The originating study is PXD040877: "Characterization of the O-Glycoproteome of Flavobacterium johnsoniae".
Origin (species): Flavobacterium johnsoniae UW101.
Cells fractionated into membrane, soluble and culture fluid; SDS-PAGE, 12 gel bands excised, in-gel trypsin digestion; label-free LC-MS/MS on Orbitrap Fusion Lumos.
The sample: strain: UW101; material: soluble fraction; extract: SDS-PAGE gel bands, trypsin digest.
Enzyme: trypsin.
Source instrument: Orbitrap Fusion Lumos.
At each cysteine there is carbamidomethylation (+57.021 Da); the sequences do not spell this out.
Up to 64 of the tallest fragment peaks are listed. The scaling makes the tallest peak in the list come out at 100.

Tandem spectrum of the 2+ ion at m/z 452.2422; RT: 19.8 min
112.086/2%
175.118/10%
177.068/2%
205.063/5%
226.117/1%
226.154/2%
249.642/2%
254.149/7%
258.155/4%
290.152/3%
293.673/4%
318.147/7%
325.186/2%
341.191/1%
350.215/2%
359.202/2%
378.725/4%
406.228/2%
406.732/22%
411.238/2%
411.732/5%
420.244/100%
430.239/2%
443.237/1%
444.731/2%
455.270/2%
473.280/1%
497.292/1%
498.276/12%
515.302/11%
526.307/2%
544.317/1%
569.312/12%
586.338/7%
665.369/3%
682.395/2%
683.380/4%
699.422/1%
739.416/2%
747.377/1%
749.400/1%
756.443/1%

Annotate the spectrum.
112.09 → imm R-NH3
175.12 → y1
177.07 → a2
205.06 → b2
249.64 → y4-NH3²⁺
254.15 → b3-CH4SO
258.16 → y4²⁺
290.15 → a3
293.67 → y5²⁺
318.15 → b3
325.19 → b4-CH4SO
341.19 → internal PSR
350.22 → y6²⁺
378.73 → y7²⁺
420.24 → prec-CH4SO²⁺
443.24 → prec-H2O²⁺
497.29 → y4-H2O
498.28 → y4-NH3
515.30 → y4
569.31 → y5-NH3
586.34 → y5
665.37 → b7-CH4SO
682.40 → y6-NH3
699.42 → y6
739.42 → y7-NH3
756.44 → y7

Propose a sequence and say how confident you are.
M[Oxidation]GIAPSRR 99%